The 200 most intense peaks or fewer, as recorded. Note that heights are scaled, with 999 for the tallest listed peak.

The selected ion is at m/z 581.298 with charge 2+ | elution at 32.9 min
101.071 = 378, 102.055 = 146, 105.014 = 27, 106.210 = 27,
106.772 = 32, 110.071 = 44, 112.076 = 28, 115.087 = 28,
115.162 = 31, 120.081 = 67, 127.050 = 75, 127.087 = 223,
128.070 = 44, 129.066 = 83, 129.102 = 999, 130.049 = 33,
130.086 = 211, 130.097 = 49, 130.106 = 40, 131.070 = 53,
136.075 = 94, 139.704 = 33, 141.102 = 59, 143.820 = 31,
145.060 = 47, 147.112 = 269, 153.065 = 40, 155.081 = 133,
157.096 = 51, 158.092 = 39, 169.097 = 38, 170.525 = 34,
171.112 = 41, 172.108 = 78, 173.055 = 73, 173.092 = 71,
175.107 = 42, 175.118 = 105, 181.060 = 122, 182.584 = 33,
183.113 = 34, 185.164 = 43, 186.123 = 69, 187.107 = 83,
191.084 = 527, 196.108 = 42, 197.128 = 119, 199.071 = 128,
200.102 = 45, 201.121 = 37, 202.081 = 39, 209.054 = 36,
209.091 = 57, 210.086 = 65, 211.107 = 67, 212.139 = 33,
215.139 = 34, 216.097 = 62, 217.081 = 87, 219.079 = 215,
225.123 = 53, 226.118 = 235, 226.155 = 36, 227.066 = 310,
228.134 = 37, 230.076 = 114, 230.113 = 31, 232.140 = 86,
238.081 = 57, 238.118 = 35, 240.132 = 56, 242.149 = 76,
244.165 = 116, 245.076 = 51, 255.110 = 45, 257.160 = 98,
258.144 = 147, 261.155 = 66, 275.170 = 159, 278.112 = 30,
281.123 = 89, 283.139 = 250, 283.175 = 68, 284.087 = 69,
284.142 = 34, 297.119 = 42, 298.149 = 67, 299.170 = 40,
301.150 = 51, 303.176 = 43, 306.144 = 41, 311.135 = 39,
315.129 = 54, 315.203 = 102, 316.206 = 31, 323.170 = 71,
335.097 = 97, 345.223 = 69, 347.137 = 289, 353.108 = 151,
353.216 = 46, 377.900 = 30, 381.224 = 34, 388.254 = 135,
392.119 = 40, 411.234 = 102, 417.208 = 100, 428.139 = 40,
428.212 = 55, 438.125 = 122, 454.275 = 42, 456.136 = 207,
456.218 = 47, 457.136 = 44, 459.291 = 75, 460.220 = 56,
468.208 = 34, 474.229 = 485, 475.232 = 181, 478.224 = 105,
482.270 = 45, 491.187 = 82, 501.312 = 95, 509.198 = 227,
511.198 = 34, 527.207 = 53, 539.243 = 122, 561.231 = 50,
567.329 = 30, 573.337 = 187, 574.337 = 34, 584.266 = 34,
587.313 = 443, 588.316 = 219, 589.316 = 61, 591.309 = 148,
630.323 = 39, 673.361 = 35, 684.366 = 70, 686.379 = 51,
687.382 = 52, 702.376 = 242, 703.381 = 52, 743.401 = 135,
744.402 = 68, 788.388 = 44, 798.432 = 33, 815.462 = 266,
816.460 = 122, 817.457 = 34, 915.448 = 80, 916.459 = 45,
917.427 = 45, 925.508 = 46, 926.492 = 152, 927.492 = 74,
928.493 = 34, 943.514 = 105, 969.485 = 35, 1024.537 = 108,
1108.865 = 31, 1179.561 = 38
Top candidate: M(ox)AQLENALQK
Estimated confidence: 99%
Chemical formula: C48H84N14O17S
Calculated mass: 1160.5860 Da
Matched intensity: 38%
From protein: Keratin, type II cytoskeletal 80 (Krt80, Q0VBK2)
Neutral mass: 1160.581 Da
Residues whose order the peaks leave open: M1-A2
Fragment matches: 129.102 [y1-H2O] | 191.084 [a2] | 101.071 [imm(Q)] | 347.137 [b3] | 147.112 [y1] | 815.462 [y7] | 283.139 [b3-CH4SO] | 702.376 [y6] | 219.079 [b2] | 130.086 [y1-NH3] | 573.337 [y5] | 275.170 [y2] | 926.492 [y8-NH3] | 258.144 [y2-NH3] | 102.055 [imm(E)] | 388.254 [y3] | 155.081 [b2-CH4SO] | 816.460 [y7 13C] | 943.514 [y8] | 257.160 [y2-H2O] | 459.291 [y4] | 927.492 [y8-NH3 13C] | 684.366 [y6-H2O] | 460.220 [b4] | 428.212 [LENA internal] | 315.129 [ENA internal] | 703.381 [y6 13C] | 925.508 [y8-H2O] | 297.119 [ENA-H2O internal] | 299.170 [NAL internal] | 928.493 [y8-NH3 13C2] | 574.337 [y5 13C] | 284.142 [b3-CH4SO 13C] | 817.457 [y7 13C2] | 798.432 [y7-NH3]

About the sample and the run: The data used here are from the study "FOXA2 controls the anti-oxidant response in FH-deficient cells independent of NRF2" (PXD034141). The origin of the sample is Mus musculus. Proteins were proteolysed with trypsin. Acquisition details: instrument Q Exactive HF, fragmentation HCD.